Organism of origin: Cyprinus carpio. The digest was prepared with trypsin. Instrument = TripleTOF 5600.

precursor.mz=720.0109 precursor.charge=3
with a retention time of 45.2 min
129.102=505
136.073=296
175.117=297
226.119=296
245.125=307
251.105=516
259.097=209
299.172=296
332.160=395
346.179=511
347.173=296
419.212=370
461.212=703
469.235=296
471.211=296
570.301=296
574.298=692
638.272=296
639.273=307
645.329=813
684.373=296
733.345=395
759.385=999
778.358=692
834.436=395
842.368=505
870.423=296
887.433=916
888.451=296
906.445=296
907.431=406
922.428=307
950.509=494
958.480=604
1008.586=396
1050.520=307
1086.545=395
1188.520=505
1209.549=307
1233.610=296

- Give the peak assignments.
  Y immonium: 136.073
y1: 175.117
int(YS): 251.105
b3: 299.172
y3: 346.179
int(FGAA): 347.173
y4: 461.212
b5-18: 469.235
y5: 574.298
y6: 645.329
b7-18: 733.345
y7: 759.385
y8-17: 870.423
y8: 887.433
b9-18: 907.431
y9: 958.480
y11: 1086.545
y12: 1233.610

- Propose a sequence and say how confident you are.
  AVQSTTYSSFGAAQNAIDGNR [secure]

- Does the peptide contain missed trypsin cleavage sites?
  No missed cleavages.

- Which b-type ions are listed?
  b3.

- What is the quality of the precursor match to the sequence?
  The calculated m/z is 720.0102, so the error is +1.0 ppm.